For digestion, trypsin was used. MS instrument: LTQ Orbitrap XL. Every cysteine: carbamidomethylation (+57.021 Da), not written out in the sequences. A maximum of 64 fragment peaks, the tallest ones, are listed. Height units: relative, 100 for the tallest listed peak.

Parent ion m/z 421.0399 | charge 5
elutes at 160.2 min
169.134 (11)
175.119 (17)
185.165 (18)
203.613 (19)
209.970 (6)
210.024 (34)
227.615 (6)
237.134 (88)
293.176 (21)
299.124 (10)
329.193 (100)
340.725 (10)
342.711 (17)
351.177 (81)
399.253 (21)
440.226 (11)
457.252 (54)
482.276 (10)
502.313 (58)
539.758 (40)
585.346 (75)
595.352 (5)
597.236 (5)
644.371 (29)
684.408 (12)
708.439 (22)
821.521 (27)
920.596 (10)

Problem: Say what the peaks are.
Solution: y1 +R 175.119 | y3 +PG 329.193 | y4 +Q 457.252 | y5 +K 585.346 | y5++ 293.176 | y6 +V 684.408 | y6++ 342.711 | y7++ +L 399.253 | y13+++ 502.313 | b2 +VH 237.134 | b3 +N 351.177 | b5++ +MD 299.124 | b9++ 539.758 | y4-NH3 440.226 | int(PLRDL) 595.352 | int(PLRDLL) 708.439

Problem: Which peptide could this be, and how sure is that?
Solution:
#1 VHNMDPLRDLLLVKQPGR, 0.99

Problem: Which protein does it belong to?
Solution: 3,4-dihydroxy-2-butanone 4-phosphate synthase (ribAB-I, Q88QH7), residues 259 to 276.

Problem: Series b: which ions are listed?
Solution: b2, b3, b5 and b9.

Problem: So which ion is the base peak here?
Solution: m/z 329.193 is y3: the last 3 residues (PGR), charge 1+.

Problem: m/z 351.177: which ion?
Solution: The identity of the m/z 351.177 peak is b3: the first 3 residues (VHN), charge 1+.